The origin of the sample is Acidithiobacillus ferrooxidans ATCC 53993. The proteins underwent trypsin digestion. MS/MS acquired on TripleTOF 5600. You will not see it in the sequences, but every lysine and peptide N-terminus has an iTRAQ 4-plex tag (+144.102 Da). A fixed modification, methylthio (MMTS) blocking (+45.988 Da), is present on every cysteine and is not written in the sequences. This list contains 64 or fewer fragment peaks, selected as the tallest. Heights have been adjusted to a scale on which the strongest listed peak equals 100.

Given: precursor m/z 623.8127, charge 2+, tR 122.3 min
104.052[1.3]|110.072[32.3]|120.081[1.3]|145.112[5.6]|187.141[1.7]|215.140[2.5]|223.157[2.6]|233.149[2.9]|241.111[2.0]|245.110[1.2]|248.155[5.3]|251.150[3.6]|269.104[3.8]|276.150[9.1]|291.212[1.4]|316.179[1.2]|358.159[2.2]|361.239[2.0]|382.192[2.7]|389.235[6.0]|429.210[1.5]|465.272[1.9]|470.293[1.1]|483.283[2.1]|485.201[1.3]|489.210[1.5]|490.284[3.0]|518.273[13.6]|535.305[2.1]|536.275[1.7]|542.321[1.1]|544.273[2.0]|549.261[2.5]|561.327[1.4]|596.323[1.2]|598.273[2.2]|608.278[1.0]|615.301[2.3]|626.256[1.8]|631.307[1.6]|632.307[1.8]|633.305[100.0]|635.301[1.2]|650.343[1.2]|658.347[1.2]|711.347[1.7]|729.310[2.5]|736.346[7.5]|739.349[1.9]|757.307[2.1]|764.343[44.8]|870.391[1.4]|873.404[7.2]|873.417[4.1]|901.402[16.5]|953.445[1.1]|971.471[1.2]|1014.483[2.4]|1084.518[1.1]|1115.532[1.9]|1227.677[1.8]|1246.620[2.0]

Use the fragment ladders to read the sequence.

The precursor at m/z 623.8127, charge 2+, has a neutral mass of 1245.611 Da.

b ions in order from the N-terminus, measured from a proton (1.007):
b1 276.150: +275.143 = M with the terminal +144.10
b2 389.235: +113.085 = L/I
b3 518.273: +129.038 = E
b4 633.305: +115.032 = D
b5 764.343: +131.038 = M
b6 901.402: +137.059 = H
b7 1014.483: +113.081 = L/I
b8 1115.532: +101.049 = T
From: last b ion; to: whole peptide (MH+ - H2O); difference: 113.08 = L/I

The peptide in the match is MLEDMHLTI, at 1245.622 Da by calculation. Telling L from I takes more than these masses.

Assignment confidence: very strong, 99%
Identified fragments: 233.149 = y2 | 971.471 = y8 | 276.150 = b1 | 389.235 = b2 | 518.273 = b3 | 633.305 = b4 | 764.343 = b5 | 901.402 = b6 | 1014.483 = b7 | 1115.532 = b8 | 215.140 = y2-H2O | 596.323 = y5-H2O | 711.347 = y6-H2O | 549.261 = b8-H2O^2 | 248.155 = a1 | 361.239 = a2 | 490.284 = a3 | 736.346 = a5 | 873.404 = a6 | 615.301 = precursor-NH3^2 | 1246.620 = precursor | 223.157 = internal-HL-CO | 241.111 = internal-MH-CO | 251.150 = internal-HL | 269.104 = internal-MH | 358.159 = internal-LED | 382.192 = internal-MHL | 104.052 = M immonium | 110.072 = H immonium